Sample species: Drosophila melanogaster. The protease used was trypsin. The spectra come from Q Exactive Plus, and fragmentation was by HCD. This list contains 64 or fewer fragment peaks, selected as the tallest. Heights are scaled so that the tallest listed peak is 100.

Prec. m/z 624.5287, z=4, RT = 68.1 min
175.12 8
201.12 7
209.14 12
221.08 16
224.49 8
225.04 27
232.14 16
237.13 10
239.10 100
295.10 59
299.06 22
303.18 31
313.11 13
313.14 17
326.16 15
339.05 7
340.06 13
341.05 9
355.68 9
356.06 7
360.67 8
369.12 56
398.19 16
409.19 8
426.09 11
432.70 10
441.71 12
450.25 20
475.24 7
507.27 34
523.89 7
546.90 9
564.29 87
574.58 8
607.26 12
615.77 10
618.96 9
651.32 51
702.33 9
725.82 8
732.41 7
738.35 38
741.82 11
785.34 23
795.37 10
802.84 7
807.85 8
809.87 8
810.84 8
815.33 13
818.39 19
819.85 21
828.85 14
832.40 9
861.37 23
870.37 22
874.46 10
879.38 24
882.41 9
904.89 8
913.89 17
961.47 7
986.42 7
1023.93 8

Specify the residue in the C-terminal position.
That is arginine (R).

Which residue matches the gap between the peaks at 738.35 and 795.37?
The spacing of 57.02 matches glycine (G), whose residue mass is 57.02.

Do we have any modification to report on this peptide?
None.

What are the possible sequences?
RHDESLGSYADHNSSTSSGGFAGR - confident, 99%

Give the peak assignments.
175.12 y1, 201.12 SL internal, 232.14 y2, 303.18 y3, 313.14 b5++, 326.16 y7++, 360.67 b6-H2O++, 398.19 b7++, 409.19 b3, 432.70 b8-H2O++, 441.71 b8++, 450.25 y4, 507.27 y5, 523.89 b14+++, 564.29 y6, 607.26 b5-H2O, 651.32 y7, 725.82 y15++, 738.35 b6, 741.82 b13++, 785.34 b14++, 795.37 b7, 819.85 b15-H2O++, 828.85 b15++, 870.37 b16-H2O++, 879.38 b16++, 882.41 b8, 913.89 b17-H2O++

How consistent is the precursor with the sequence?
theoretical_mz=624.5287; error=0.0 ppm.